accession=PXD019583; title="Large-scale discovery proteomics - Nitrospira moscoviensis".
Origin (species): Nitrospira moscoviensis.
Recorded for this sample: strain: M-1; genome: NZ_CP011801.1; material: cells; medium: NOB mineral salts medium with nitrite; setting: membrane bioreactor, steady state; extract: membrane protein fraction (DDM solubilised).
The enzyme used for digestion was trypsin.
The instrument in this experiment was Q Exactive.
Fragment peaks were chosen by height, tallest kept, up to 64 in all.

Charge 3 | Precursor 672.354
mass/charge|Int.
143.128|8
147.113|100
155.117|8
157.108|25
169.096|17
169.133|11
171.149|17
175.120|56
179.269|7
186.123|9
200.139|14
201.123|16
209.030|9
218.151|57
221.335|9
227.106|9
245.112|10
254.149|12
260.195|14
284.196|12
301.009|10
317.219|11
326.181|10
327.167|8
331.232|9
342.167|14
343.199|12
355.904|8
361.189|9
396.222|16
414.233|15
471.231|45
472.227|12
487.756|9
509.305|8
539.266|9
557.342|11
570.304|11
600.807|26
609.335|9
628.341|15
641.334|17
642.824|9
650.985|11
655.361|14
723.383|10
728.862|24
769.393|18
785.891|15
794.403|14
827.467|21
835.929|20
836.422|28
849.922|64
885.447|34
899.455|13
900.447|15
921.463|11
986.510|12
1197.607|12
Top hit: RQADVAAGMATRLDGGQVAK (confidence 99%)
Modified residues: none
Chemical formula: C82H143N29O28S
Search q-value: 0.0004
Species: Nitrospira moscoviensis
Precursor neutral mass: 2014.040 Da
Fragment matches: 147.11 is y1, 849.92 is b17++, 218.15 is y2, 471.23 is b4, 728.86 is b14++, 769.39 is b8, 641.33 is b6, 201.12 is y2-NH3, 900.45 is b9, 785.89 is b16++, 200.14 is y2-H2O, 899.46 is b18++, 317.22 is y3, 921.46 is y19-NH3++, 570.30 is b5, 723.38 is y15++